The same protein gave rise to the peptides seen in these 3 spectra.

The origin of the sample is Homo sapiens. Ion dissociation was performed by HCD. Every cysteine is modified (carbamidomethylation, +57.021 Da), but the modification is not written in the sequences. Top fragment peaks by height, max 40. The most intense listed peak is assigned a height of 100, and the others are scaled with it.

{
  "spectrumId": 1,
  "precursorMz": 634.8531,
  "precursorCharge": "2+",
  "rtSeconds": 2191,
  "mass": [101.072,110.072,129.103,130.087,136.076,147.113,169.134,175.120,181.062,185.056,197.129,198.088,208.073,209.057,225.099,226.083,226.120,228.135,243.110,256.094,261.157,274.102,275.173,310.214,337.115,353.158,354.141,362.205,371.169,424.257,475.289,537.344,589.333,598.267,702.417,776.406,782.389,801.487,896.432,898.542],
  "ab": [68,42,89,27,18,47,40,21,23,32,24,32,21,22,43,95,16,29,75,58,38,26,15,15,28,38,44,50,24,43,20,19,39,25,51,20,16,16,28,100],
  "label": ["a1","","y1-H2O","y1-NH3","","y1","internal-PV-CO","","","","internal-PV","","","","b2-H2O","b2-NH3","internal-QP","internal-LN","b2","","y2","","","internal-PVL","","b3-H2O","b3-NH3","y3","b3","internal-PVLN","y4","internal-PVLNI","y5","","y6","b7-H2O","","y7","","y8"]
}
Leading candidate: QNQPVLNITNK, 99%

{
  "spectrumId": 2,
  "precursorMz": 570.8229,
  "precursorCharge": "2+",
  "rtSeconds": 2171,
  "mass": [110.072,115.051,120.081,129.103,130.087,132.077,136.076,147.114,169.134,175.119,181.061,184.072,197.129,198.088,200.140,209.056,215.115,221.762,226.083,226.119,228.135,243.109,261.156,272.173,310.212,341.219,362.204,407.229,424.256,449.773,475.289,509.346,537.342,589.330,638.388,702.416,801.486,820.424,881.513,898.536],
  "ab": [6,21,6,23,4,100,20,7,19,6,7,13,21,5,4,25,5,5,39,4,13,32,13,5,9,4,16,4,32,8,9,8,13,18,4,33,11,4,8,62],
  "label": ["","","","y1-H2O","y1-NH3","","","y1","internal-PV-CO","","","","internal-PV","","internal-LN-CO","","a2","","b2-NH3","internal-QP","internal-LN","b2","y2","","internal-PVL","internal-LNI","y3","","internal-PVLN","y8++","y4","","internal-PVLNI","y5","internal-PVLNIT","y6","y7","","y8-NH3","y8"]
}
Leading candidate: NQPVLNITNK, 99%

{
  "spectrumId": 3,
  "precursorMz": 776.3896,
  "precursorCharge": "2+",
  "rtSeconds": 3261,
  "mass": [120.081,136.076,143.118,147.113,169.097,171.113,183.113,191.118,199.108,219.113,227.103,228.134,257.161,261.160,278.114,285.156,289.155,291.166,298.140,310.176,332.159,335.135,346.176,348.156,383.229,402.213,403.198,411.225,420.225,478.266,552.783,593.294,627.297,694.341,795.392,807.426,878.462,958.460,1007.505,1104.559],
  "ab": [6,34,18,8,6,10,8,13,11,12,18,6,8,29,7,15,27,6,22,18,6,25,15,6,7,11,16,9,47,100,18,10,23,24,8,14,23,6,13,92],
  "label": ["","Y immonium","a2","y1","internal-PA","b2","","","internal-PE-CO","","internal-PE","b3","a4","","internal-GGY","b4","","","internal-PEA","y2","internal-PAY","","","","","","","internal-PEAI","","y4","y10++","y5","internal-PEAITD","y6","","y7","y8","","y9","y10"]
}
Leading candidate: GLGGYPEAITDPAYK, 99%

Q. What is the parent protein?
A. Carbamoyl-phosphate synthase [ammonia], mitochondrial (CPS1, P31327).

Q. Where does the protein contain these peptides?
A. GLGGYPEAITDPAYK (76-90), QNQPVLNITNK (318-328), NQPVLNITNK (319-328).

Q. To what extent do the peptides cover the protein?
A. They cover 26 of 1500 residues (2%).